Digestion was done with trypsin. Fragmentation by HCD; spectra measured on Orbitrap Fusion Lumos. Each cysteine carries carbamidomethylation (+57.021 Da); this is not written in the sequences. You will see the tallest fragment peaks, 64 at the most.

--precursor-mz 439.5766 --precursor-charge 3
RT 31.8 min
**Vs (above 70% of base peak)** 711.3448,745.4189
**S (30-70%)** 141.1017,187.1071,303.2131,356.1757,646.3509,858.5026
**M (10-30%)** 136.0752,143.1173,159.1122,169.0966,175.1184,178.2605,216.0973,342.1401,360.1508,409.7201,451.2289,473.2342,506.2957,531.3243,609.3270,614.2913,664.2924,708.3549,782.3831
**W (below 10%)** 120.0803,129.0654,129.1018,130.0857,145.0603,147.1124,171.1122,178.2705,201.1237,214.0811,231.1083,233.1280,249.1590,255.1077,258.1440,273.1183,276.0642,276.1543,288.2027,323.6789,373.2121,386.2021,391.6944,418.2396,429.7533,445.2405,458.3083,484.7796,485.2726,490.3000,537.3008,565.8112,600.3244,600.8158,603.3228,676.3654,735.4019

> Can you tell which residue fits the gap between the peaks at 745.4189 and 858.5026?
The difference is 113.0837, which corresponds to leucine or isoleucine (L/I), residue mass 113.0841.

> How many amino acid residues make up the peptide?
12 amino acid residues.

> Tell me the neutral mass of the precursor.
1315.708 Da, which is the difference m/z − 1.00728 multiplied by 3.

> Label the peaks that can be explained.
175.12 = y1+ +R, 303.21 = y2+ +K, 418.24 = y3+ +D, 531.32 = y4+ +I, 646.35 = y5+ +D, 323.68 = y5++, 745.42 = y6+ +V, 373.21 = y6++, 858.50 = y7+ +I, 429.75 = y7++, 537.30 = y9++ +SQ, 565.81 = y10++ +G, 609.33 = y11++ +S, 187.11 = b2+ +VS, 484.78 = y8-H2O++, 485.27 = y8-NH3++, 600.32 = y11-H2O++, 600.82 = y11-NH3++, 169.10 = b2-H2O+, 159.11 = a2+, 145.06 = SG internal, 216.10 = SQ internal, 255.11 = GSQ-H2O internal, 273.12 = GSQ internal, 360.15 = SGSQ internal, 386.20 = GSQI internal

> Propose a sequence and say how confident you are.
VSGSQIVDIDKR
P(correct): 99%

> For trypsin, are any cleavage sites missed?
Count: 1. Location: after K11.